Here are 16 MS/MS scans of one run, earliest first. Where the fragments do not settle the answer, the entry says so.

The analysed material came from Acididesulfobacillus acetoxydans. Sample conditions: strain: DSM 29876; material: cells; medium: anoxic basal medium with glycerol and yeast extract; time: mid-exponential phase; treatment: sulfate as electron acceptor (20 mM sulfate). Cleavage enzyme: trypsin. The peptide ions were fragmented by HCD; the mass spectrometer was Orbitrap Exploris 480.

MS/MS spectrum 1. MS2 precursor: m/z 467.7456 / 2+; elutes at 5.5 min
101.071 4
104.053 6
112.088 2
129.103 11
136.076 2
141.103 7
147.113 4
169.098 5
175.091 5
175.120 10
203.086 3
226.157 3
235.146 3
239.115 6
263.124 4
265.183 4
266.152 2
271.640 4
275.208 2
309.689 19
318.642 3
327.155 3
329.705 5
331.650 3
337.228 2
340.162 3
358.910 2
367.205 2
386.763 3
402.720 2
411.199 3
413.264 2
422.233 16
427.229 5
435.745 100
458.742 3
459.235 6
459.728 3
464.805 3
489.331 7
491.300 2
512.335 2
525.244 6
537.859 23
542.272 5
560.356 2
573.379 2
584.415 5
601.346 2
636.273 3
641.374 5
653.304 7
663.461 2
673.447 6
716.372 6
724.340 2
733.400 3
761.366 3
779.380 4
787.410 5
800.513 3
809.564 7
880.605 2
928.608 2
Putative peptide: M[Oxidation]EEVRVR
Probability: 0.90
Peak assignments: immonium M = 104.053; immonium R-NH3 = 112.088; y1 = 175.120; y4^2 = 265.183; y5^2 = 329.705; y3-NH3 = 413.264; prec-CH4SO^2 = 435.745; prec-H2O^2 = 458.742; prec-NH3^2 = 459.235; y4-NH3 = 512.335; y5-NH3 = 641.374
Probable co-eluting peptide: THTANQAAPPAPKPIVKK/4 at m/z 468.03, with y1 = 147.113; b2 = 239.115; y2 = 275.208; b3 = 340.162; b4 = 411.199; b5 = 525.244; y5 = 584.415; b6 = 653.304; b7 = 724.340; y7 = 809.564

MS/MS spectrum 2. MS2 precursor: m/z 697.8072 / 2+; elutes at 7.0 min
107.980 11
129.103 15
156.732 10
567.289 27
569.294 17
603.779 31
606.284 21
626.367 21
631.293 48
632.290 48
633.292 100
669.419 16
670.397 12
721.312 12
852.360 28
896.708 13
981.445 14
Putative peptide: MGPEKMDSTENR
Probability: 0.90
Peak assignments: y10^2 = 603.779; y5 = 606.284; y11^2 = 632.290; y6 = 721.312; y7 = 852.360

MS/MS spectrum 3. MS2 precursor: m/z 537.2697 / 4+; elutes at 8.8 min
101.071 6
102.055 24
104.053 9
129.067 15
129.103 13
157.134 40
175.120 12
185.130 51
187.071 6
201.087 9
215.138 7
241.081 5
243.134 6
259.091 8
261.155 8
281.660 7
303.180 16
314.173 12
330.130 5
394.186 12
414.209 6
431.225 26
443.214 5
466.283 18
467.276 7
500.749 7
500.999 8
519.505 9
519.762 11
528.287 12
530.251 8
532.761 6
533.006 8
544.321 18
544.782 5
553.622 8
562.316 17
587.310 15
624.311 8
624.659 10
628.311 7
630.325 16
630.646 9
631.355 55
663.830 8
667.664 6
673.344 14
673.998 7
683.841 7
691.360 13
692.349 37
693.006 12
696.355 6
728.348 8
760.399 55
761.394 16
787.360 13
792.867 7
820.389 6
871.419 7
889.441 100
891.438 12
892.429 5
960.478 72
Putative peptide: AGEETGKRTEPVAEEMGKAR
Probability: 0.99
Peak assignments: a2 = 101.071; immonium E = 102.055; immonium M = 104.053; b2 = 129.067; y1 = 175.120; y5^2 = 281.660; int. AEE = 330.130; b10^2 = 530.251; prec-H2O^4 = 532.761; prec-NH3^4 = 533.006; y15^3 = 553.622; y5 = 562.316; y16^3 = 587.310; b12^2 = 628.311; y17^3 = 630.325; b13^2 = 663.830; y18^3 = 673.344; y6 = 691.360; y19^3 = 692.349; b14^2 = 728.348; b15^2 = 792.867; y7 = 820.389; y8 = 891.438
Probable co-eluting peptide: IAEESIQQR/2 at m/z 537.29, with b2 = 185.130; y2 = 303.180; b3 = 314.173; b4 = 443.214; y4 = 544.321; y5 = 631.355; y6 = 760.399; y7 = 889.441; y8 = 960.478

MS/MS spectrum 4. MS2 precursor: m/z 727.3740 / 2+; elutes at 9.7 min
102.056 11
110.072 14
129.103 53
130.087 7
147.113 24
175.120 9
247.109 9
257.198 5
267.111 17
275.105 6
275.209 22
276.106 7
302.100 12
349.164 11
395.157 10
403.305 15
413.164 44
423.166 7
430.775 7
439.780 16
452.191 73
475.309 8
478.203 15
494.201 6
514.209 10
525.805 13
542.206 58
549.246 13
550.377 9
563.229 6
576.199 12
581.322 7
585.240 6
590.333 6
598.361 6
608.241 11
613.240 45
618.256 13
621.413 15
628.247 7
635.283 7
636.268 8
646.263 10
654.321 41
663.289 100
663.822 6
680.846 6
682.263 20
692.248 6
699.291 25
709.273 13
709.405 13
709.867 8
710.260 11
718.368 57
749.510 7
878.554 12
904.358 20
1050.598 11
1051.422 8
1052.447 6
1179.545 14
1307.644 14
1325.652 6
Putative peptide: [Gln->pyro-Glu]-QYEGDEKAFKKK
Probability: 0.99
Peak assignments: immonium E = 102.056; y1-H2O = 129.103; y1-NH3 = 130.087; y1 = 147.113; a2 = 247.109; y2-H2O = 257.198; b2 = 275.105; y2 = 275.209; int. EGD = 302.100; y3 = 403.305; y7-H2O^2 = 430.775; y7^2 = 439.780; int. KAFK = 475.309; y9^2 = 525.805; y4 = 550.377; b5 = 576.199; y10-H2O^2 = 581.322; y10^2 = 590.333; y5 = 621.413; b11^2 = 654.321; prec-H2O^2 = 718.368; y6 = 749.510; y7 = 878.554; y9 = 1050.598; b10 = 1179.545; b11 = 1307.644

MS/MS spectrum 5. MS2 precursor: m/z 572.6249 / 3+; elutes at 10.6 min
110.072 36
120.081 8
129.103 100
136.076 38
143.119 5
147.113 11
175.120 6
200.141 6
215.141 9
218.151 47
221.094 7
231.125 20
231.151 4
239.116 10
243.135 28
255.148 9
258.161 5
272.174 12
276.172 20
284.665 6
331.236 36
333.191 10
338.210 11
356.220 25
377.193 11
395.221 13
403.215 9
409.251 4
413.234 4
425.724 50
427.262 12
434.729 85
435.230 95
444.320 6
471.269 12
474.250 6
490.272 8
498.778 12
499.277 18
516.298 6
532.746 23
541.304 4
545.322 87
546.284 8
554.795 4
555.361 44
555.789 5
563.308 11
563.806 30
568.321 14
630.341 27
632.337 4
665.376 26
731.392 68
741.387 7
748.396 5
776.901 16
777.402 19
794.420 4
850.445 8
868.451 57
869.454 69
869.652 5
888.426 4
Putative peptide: YGGPAQYGKEPPPAGAR
Probability: 0.90
Peak assignments: immonium Y = 136.076; y1 = 175.120; b2 = 221.094; y6^2 = 284.665; y7^2 = 333.191; y5 = 471.269; y10^2 = 490.272; y6 = 568.321; y7 = 665.376; y15^2 = 748.396; y16^2 = 776.901; y16^2 13C = 777.402; y8 = 794.420
Probable co-eluting peptide: FKHTNIMPR/2 at m/z 572.31, with y2 = 272.174; b2 = 276.172; y3 = 403.215; b3 = 413.234; y4 = 516.298; y5 = 630.341; y6 = 731.392; y7 = 868.451

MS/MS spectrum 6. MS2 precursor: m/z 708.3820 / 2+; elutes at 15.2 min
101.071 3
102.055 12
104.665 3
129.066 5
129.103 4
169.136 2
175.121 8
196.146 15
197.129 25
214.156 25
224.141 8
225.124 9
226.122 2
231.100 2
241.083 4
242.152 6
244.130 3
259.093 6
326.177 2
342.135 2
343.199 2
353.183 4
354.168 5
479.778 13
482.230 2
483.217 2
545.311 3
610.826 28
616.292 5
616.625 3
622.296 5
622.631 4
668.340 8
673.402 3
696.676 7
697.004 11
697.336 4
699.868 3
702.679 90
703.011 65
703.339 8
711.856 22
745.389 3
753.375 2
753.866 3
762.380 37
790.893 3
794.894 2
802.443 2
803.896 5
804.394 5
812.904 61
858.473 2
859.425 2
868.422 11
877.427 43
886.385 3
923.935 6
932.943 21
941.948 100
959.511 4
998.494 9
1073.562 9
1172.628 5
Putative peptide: DKVNTLQEAELR
Probability: 0.85
Not ruled out: KDVNTLQEAELR (confidence 0.05)
Peak assignments under the best match: immonium Q = 101.071; immonium E = 102.055; y1 = 175.121; b2-H2O = 226.122; b2 = 244.130; b3-NH3 = 326.177; b3 = 343.199; prec-NH3^2 = 699.868; y6 = 745.389; y7 = 858.473; y8 = 959.511; y9 = 1073.562; y10 = 1172.628

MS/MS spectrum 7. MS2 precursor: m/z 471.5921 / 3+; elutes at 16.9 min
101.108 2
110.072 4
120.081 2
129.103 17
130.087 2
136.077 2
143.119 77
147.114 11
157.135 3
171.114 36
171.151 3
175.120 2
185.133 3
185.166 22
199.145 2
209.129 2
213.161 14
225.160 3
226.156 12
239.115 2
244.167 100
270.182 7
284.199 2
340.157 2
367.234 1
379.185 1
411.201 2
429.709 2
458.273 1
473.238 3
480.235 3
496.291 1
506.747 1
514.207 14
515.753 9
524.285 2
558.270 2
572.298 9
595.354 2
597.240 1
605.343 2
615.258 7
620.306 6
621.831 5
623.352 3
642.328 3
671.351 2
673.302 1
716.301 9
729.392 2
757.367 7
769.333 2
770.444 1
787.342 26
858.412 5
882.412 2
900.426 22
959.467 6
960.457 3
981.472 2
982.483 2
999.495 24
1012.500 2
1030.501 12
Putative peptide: AVVLATTHFNDPK
Probability: 0.99
Peak assignments: immonium K = 101.108; immonium H = 110.072; immonium F = 120.081; y1-H2O = 129.103; y1-NH3 = 130.087; a2 = 143.119; y1 = 147.114; b2 = 171.114; int. VV-CO = 171.151; int. VL-CO = 185.166; int. VV = 199.145; int. VL = 213.161; y2-H2O = 226.156; int. TH = 239.115; y2 = 244.167; b3 = 270.182; int. VLA = 284.199; y6^2 = 379.185; int. ATTH = 411.201; y7^2 = 429.709; y4 = 473.238; y8^2 = 480.235; y9-H2O^2 = 506.747; int. HFND = 514.207; y9^2 = 515.753; y10^2 = 572.298; y5 = 620.306; y11^2 = 621.831; y6 = 757.367; y7 = 858.412; y8 = 959.467; y9 = 1030.501

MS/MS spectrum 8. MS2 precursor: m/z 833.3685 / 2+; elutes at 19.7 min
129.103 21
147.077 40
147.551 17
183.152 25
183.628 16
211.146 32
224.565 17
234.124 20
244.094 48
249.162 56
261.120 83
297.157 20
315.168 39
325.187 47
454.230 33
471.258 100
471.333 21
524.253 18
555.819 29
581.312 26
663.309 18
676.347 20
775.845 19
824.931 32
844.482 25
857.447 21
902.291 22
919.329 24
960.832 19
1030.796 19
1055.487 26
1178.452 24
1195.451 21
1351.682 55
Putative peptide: YISDNNDMNQPLNQ
Probability: 0.60
Peak assignments: y1 = 147.077; y2-NH3 = 244.094; a2 = 249.162; y2 = 261.120; int. PLN = 325.187; y4-NH3 = 454.230; y4 = 471.258; b10-NH3 = 1178.452; b10 = 1195.451

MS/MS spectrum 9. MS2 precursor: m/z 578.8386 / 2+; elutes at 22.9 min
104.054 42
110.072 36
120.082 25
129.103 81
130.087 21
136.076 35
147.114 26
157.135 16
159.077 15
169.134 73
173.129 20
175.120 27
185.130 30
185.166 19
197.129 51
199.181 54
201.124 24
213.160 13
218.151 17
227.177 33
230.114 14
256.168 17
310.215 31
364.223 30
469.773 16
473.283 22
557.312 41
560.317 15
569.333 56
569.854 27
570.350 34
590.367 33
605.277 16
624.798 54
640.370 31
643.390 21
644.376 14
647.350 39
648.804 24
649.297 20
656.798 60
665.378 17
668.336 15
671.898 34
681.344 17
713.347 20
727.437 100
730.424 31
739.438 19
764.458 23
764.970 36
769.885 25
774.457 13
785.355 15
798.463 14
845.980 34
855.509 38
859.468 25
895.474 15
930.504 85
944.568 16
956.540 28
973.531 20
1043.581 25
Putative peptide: LSTGAPDIAALK
Probability: 0.99
Peak assignments: y1-H2O = 129.103; y1-NH3 = 130.087; y1 = 147.114; a2 = 173.129; b2 = 201.124; y7^2 = 364.223; y10-H2O^2 = 469.773; y7 = 727.437; y8 = 798.463; y9 = 855.509; y10 = 956.540; y11 = 1043.581
Probable co-eluting peptide: ILAESGIGAGLR/2 at m/z 578.84, with y1 = 175.120; b2 = 227.177; y5 = 473.283; y7 = 643.390; y8 = 730.424; y9 = 859.468; y10 = 930.504

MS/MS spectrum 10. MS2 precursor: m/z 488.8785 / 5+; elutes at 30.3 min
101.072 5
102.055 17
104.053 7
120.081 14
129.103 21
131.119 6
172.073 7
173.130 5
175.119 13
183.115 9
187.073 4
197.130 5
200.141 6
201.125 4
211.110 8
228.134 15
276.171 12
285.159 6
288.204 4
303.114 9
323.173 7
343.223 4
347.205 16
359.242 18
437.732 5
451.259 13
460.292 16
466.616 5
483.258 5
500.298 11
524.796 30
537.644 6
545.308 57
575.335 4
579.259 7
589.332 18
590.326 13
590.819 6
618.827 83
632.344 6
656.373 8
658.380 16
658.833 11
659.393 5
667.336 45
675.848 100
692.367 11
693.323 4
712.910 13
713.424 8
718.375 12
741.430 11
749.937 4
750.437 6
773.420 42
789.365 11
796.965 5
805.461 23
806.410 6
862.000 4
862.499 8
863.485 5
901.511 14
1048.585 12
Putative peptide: KRLDSLTKPQGSLGQLEEIATR
Probability: 0.99
Peak assignments: immonium Q = 101.072; immonium E = 102.055; y1 = 175.119; y2 = 276.171; y3 = 347.205; y4 = 460.292; b10-H2O^2 = 575.335; y5 = 589.332; b12^2 = 656.373; y13-H2O^2 = 692.367; b13^2 = 712.910; b6 = 713.424; y6 = 718.375; b14^2 = 741.430; b15^2 = 805.461; b16^2 = 862.000; b16^2 13C = 862.499
Probable co-eluting peptide: INGMFKDIGEALR/3 at m/z 488.60, with b2 = 228.134; b3 = 285.159; y2 = 288.204; y3 = 359.242; y5 = 545.308; y7 = 773.420; y8 = 901.511; y9 = 1048.585

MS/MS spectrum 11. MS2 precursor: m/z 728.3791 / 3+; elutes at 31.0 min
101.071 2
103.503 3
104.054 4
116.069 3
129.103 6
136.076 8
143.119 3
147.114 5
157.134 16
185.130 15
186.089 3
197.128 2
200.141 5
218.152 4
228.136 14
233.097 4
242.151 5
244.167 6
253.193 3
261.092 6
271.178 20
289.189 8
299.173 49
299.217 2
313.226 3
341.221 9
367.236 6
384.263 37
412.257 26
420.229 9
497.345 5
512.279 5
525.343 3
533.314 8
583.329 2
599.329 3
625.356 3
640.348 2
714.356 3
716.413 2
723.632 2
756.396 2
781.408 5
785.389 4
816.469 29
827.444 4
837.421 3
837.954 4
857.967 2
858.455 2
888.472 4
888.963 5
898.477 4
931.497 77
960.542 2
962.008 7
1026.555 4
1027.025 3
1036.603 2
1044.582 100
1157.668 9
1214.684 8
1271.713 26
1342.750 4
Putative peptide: MEFTLSEEQKMLQDAVRK
Probability: 0.90
Peak assignments: immonium Q = 101.071; immonium M = 104.054; y1-H2O = 129.103; y1 = 147.114; a2 = 233.097; b2 = 261.092; y6 = 716.413; y13^2 = 781.408; y14^2 = 837.954; y15^2 = 888.472; y8 = 960.542; y16^2 = 962.008
Probable co-eluting peptide: LAGGIIDSPVLMAAK/2 at m/z 728.42, with b2 = 185.130; y2 = 218.152; b3 = 242.151; y3 = 289.189; b4 = 299.173; b5 = 412.257; y4 = 420.229; b6 = 525.343; y5 = 533.314; y8 = 816.469; y9 = 931.497; b11 = 1036.603; y10 = 1044.582; y11 = 1157.668; y12 = 1214.684; y13 = 1271.713; y14 = 1342.750

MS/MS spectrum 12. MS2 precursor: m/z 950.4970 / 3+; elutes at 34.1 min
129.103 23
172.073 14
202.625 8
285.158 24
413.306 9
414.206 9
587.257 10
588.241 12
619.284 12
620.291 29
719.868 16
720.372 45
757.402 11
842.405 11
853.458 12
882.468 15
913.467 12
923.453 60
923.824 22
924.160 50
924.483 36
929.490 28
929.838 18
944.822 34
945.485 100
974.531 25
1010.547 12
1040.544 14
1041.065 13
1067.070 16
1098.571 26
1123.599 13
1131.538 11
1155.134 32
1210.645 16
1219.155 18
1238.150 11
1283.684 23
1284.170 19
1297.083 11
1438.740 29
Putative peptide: NGLEQLDASLEKLPPLKYQGEYSTR
Probability: 0.90
Peak assignments: b2 = 172.073; b3 = 285.158; b4 = 414.206; y12^2 = 719.868; prec-NH3^3 = 944.822; y18^2 = 1040.544; y9 = 1131.538; y12 = 1438.740

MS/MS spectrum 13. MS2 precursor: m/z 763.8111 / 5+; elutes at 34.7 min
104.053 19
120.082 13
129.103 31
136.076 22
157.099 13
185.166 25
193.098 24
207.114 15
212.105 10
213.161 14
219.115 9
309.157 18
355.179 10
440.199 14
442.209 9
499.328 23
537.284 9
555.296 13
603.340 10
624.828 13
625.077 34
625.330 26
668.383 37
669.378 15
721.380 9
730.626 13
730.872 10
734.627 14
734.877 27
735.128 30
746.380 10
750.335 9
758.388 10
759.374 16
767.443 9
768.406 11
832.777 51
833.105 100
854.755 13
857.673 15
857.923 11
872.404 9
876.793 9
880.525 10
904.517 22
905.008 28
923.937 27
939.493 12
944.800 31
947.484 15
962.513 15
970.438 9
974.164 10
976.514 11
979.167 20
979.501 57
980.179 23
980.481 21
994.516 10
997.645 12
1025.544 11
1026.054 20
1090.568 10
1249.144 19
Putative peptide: IVPAWSILPPNMPGYQENPSGYKYDPAKAKELLK
Probability: 0.60
Peak assignments: immonium M = 104.053; y1-H2O = 129.103; immonium Y = 136.076; a2 = 185.166; b2 = 213.161; int. PPN = 309.157; int. PAW = 355.179; int. PPNM = 440.199; int. PAWS = 442.209; y9^2 = 499.328; int. PAWSI = 555.296; y16^3 = 603.340; int. PAWSIL = 668.383; y32^5 = 721.380; b7 = 767.443; y22^3 = 832.777; y22^3 13C = 833.105; b8 = 880.525; y16^2 = 904.517; y26^3 = 979.167; y26^3 13C = 979.501; y9 = 997.645; y18^2 = 1026.054

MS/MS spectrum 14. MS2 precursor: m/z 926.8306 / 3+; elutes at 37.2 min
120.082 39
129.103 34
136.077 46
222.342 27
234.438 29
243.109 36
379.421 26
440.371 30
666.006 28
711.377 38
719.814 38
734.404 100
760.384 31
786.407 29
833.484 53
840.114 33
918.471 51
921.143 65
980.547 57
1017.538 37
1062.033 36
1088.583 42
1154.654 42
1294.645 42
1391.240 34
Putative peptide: AFIGSNTNLVAPVTVGEGAFVGAGSTITK
Probability: 0.90
Peak assignments: immonium F = 120.082; y1-H2O = 129.103; y8 = 734.404; y9 = 833.484; b9 = 918.471; prec-NH3^3 = 921.143; y10 = 980.547; b10 = 1017.538; b11 = 1088.583; y14 = 1294.645

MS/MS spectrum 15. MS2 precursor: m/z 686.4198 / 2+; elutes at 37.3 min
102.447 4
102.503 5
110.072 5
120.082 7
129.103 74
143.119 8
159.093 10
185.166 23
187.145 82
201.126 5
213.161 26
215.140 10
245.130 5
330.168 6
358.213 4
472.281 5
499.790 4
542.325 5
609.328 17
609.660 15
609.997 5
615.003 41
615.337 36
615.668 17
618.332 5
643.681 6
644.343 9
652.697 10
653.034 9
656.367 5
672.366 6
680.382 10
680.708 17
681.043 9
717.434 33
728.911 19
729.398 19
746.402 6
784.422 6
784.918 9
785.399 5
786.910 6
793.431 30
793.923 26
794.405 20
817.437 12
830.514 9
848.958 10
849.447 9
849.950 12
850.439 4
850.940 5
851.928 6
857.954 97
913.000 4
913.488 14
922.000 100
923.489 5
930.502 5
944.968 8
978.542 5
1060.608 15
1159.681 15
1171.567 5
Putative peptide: IVVTEIPFLVNK
Probability: 0.90
Peak assignments: immonium F = 120.082; y1-H2O = 129.103; a2 = 185.166; b2 = 213.161; b5 = 542.325; y6 = 717.434; y7 = 830.514; y9 = 1060.608; y10 = 1159.681

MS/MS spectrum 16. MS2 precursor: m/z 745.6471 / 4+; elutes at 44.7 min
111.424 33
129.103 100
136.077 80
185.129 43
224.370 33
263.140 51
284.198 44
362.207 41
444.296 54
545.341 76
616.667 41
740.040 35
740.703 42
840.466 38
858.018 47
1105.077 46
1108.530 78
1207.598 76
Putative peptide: VYVIDDPVLENFRTEPYAEAITGLVR
Probability: 0.60
Peak assignments: immonium Y = 136.077; b2 = 263.140; b3 = 362.207; y4 = 444.296; y5 = 545.341